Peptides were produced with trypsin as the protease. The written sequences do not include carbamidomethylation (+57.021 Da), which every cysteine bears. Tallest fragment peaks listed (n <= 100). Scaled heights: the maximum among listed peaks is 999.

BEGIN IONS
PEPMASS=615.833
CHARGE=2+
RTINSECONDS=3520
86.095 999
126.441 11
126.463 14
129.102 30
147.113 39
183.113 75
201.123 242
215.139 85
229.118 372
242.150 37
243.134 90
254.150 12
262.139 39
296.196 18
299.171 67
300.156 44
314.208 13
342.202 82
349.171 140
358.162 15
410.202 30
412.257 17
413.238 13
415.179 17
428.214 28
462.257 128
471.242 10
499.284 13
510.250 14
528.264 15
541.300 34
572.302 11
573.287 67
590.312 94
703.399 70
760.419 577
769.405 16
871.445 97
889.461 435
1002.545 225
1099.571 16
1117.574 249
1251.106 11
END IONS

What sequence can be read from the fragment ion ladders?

The precursor appears at m/z 615.833 with charge 2+; its neutral mass is 1229.651 Da.

y series read C-terminus first; origin at water plus a proton (19.018):
y1 147.113: +128.095 = K
y2 262.139: +115.026 = D
y3 349.171: +87.032 = S
y4 462.257: +113.086 = L/I
y5 590.312: +128.055 = Q
y6 703.399: +113.087 = L/I
y7 760.419: +57.020 = G
y8 889.461: +129.042 = E
y9 1002.545: +113.084 = L/I
y10 1117.574: +115.029 = D
From the end of the y ladder to the whole peptide (MH+): 113.08 = L/I

b ladder, starting at 1.007 for a proton, read from the N-terminus:
b2 229.118: +228.111 = a mass that would fit D + L/I, or E + V, or M + P
b3 342.202: +113.084 = L/I
b4 471.242: +129.040 = E
b5 528.264: +57.022 = G
b7 769.405: +241.141 = a mass that would fit L/I + Q

The peptide IDIEGLQLSDK is the match, with a theoretical mass of 1229.650 Da. The steps do not tell L from I, so the letters chosen there are not shown by the ladders.

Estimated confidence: almost certain, 99%
Explained peaks:
Imm-L/I 86.095
y7 760.419
y8 889.461
b2 229.118
y10 1117.574
a2 201.123
y9 1002.545
y3 349.171
y4 462.257
y8-H2O 871.445
y5 590.312
internal IE 243.134
internal IE-CO 215.139
b3 342.202
y6 703.399
internal GLQ 299.171
y5-NH3 573.287
internal IEG 300.156
y2 262.139
y1 147.113
internal LQ 242.150
y1-H2O 129.102
internal EGLQ 428.214
internal GLQL 412.257
internal DIEG 415.179
b7 769.405
y10-H2O 1099.571
internal DIE 358.162
b5 528.264
b5-H2O 510.250
a3 314.208
internal IEGL 413.238
y5-H2O 572.302
b4 471.242